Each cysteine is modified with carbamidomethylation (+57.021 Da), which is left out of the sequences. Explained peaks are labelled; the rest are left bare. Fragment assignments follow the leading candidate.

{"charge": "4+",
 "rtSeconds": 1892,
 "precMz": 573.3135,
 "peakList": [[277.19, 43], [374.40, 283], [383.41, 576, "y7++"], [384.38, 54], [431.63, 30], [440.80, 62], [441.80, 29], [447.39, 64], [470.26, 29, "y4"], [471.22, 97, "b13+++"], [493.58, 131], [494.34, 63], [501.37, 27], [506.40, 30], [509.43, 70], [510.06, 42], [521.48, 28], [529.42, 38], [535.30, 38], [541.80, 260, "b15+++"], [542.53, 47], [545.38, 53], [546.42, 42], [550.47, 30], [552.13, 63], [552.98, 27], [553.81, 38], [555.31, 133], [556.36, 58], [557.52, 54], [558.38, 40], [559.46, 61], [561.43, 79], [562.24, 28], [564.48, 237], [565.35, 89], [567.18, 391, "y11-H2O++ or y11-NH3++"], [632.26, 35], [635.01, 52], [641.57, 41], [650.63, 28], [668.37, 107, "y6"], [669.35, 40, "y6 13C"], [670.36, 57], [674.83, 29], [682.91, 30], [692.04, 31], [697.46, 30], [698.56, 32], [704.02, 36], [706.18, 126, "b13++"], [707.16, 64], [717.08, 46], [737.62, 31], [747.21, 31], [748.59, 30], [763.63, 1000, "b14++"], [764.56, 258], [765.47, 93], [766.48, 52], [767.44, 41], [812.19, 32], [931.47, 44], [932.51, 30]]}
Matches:
  IHLRPPSPEIQAADPPTPRPT, 0.90
Modifications: none
Bond coverage: 4 of 20
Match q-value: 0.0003
Observed mass: 2289.225 Da
Stretches of unproven order: I1-A13, P16-T17, P18-T21

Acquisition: The sample: run type: standard; material: synthetic tryptic peptide pool. Instrument used: Orbitrap Fusion ETD. Fragmentation used: CID. Fragment masses are of low resolution, good to about 0.5 m/z. Origin: chemical peptide synthesis.